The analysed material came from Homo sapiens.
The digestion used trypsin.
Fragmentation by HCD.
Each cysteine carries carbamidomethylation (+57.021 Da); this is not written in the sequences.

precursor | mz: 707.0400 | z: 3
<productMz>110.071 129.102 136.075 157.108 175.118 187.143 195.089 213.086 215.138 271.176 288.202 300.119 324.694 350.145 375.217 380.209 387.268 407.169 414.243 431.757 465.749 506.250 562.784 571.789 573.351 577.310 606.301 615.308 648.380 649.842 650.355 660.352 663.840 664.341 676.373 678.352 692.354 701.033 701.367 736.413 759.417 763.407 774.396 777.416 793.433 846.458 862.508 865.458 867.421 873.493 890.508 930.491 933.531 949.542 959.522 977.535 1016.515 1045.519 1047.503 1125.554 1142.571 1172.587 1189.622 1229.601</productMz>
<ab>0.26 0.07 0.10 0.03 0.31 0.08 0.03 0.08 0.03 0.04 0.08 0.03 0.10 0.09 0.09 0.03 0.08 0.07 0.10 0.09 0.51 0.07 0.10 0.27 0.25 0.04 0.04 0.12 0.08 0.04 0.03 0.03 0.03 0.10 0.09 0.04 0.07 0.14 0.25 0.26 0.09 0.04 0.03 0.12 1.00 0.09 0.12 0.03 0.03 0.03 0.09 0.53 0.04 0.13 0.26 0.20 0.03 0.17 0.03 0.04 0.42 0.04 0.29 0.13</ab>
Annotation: y1 = 175.12, y2 = 288.20, y3 = 387.27, y4 = 573.35, y5 = 736.41, y6 = 793.43, y7 = 930.49, y7++ = 465.75, y8 = 1045.52, y9 = 1142.57, y9++ = 571.79, y10 = 1229.60, y10++ = 615.31, b3 = 414.24, b4 = 577.31, b5 = 676.37, b6 = 777.42, b7 = 890.51, b8 = 977.54, b10 = 1189.62, b11++ = 663.84, b12++ = 692.35, y1-H2O = 157.11, y2-NH3 = 271.18, y9-NH3 = 1125.55, y9-H2O++ = 562.78, y10-H2O++ = 606.30, b6-H2O = 759.42, b6-H2O++ = 380.21, b8-H2O = 959.52, b10-NH3 = 1172.59, a5 = 648.38, a7 = 862.51, a8 = 949.54, parent-H2O+++ = 701.03, parent-NH3+++ = 701.37, int TL-CO = 187.14, int HG = 195.09, int PD = 213.09, int TL = 215.14, int SPD = 300.12, int PDH = 350.15, int GYW = 407.17, H immonium = 110.07, Y immonium = 136.08
Peptide candidates: {"RKEYVTLSPDHGYWVLR": "high, 99%"}
Mods: none
Chemical formula: C98H147N27O26
Protein's organism: Homo sapiens
Residues whose order the peaks leave open: R1-E3